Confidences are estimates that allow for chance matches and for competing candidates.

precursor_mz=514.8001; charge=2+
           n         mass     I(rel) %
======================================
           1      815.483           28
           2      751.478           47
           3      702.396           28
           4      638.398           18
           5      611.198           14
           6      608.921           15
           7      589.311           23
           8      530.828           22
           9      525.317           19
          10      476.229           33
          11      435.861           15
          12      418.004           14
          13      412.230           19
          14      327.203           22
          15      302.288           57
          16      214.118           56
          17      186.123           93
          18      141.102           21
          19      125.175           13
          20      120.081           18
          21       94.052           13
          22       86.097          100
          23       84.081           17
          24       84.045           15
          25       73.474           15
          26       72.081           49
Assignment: NVLLLPM[+15.9949]GR - firm, 99%
Mods: oxidation on M7
Elemental formula: C45H81N13O12S
Monoisotopic mass: 1027.5848 Da
Cleavages seen: 4 of 8
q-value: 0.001
Order not fixed by the main ion series: N1-V2, P6-R9
What each peak is: 72.081 imm(V), 86.097 imm(L/I), 186.123 a2, 214.118 b2, 327.203 b3, 412.230 y4-CH4SO, 476.229 y4, 525.317 y5-CH4SO, 589.311 y5, 638.398 y6-CH4SO, 702.396 y6, 751.478 y7-CH4SO, 815.483 y7

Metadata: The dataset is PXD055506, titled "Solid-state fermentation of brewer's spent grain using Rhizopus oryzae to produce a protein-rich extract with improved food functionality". The study's record names Hordeum vulgare and Rhizopus arrhizus. Sample conditions: treatment: solid-state fermentation with Rhizopus oryzae; material: brewer's spent grain. Proteolysis was carried out with trypsin. Instrument: Q Exactive HF, HCD.